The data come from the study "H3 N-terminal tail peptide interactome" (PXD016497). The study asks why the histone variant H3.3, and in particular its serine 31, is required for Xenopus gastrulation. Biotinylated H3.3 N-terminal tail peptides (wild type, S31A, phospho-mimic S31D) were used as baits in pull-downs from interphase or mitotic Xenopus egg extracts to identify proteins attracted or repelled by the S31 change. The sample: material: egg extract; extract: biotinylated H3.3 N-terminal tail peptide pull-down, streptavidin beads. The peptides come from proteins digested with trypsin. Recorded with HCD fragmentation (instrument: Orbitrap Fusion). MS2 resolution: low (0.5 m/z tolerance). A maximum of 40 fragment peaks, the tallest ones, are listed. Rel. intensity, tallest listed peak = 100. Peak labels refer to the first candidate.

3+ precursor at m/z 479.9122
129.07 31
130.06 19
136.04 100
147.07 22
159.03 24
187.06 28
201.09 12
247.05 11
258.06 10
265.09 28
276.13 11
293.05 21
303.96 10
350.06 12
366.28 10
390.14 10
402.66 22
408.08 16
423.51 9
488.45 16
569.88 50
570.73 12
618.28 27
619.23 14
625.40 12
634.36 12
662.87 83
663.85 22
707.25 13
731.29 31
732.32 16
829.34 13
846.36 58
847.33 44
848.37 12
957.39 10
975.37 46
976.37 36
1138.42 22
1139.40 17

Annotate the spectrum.
147.07 [y_1 +K]; 276.13 [y_2 +E]; 618.28 [y_5 +SRV]; 731.29 [y_6 +L]; 366.28 [y_6 2+]; 846.36 [y_7 +D]; 975.37 [y_8 +E]; 488.45 [y_8 2+]; 1138.42 [y_9 +Y]; 569.88 [y_9 2+]; 634.36 [y_10 2+ +E]; 662.87 [y_11 2+ +G]; 707.25 [b_6]; 129.07 [y_1-H2O]; 258.06 [y_2-H2O]; 829.34 [y_7-NH3]; 957.39 [y_8-H2O]; 625.40 [y_10-H2O 2+]; 423.51 [y_7 2+ or y_10 3+]; 136.04 [imm Y]; 619.23 [y_5 M+1]; 732.32 [y_6 M+1]; 976.37 [y_8 M+1]; 1139.40 [y_9 M+1]

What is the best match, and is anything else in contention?
IGEYEDLSRVEK
Assignment confidence: almost certain
Not ruled out: none

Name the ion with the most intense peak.
It is imm Y at m/z 136.04: the immonium ion of tyrosine.

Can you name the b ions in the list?
b6.